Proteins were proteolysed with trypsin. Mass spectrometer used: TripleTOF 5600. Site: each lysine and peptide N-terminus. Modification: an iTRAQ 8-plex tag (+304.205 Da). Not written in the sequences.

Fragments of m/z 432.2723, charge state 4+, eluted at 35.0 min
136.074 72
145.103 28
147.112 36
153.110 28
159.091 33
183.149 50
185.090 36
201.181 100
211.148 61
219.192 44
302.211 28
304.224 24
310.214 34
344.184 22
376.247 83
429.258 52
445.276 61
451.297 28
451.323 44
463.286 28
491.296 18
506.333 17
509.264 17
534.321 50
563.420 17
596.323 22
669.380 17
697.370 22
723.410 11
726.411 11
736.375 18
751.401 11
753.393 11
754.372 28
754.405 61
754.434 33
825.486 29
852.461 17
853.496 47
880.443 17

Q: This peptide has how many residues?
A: It contains 11 residues.

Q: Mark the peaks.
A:
- y1 +K, 451.323
- b1 +A, 376.247
- b2 +S, 463.286
- b3 +A, 534.321
- b4 +Y, 697.370
- b5 +G, 754.405
- b6 +V, 853.496
- b2-H2O, 445.276
- b5-H2O, 736.375
- a3, 506.333
- a5, 726.411
- a6, 825.486
- int VPL, 310.214
- imm Y, 136.074

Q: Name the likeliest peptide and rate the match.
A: ASAYGVPLVIK (99%)

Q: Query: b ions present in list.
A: b1, b2, b3, b4, b5 and b6.

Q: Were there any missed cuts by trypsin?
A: Count: 0.